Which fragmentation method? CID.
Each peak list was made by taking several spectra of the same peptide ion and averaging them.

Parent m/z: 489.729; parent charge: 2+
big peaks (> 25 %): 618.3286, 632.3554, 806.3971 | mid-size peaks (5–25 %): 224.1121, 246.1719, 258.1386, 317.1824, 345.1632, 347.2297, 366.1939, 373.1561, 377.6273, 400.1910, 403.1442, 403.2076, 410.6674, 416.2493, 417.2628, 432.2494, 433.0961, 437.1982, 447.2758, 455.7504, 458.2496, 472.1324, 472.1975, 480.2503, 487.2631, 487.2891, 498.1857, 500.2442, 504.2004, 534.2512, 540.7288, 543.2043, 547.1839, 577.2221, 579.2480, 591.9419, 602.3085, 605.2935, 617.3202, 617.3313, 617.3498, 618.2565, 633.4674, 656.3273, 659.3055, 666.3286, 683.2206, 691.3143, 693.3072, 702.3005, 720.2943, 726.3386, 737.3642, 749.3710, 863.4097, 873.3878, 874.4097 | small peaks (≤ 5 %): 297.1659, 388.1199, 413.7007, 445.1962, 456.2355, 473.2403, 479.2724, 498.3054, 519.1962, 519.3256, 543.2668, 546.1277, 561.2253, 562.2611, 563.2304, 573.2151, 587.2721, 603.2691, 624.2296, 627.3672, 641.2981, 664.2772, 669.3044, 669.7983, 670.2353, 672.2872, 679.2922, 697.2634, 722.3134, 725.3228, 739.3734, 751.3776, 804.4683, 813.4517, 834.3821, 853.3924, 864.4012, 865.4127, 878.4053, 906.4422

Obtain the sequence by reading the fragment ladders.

For the precursor at m/z 489.729 in charge state 2+, the neutral mass is 977.443 Da.

The y series goes from the C-terminus, and its starting value is water plus a proton (19.018):
y2 246.1719: +227.1541 = a gap consistent with A + R, or K + V
y3 432.2494: +186.0775 = W
y4 618.3286: +186.0792 = W
y5 749.3710: +131.0424 = M
y6 806.3971: +57.0261 = G
y7 863.4097: +57.0126 = G
Beyond the last y ion, up to the whole peptide (MH+): 115.04 = D

Partial sequence: DGGMWW[227.1541].

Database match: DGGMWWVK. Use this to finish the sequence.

The gap of 227.1541 is VK, calculated 227.163.
Peptide mass: 977.443 Da (calculated).

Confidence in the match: 0.99
Annotated peaks: y2 246.1719, y3 432.2494, y4 618.3286, y5 749.3710, y6 806.3971, y7 863.4097, b5 547.1839, a5 519.1962, int. MWW 504.2004, int. GMWW 561.2253, int. MWWV 603.2691, y7 M+1 864.4012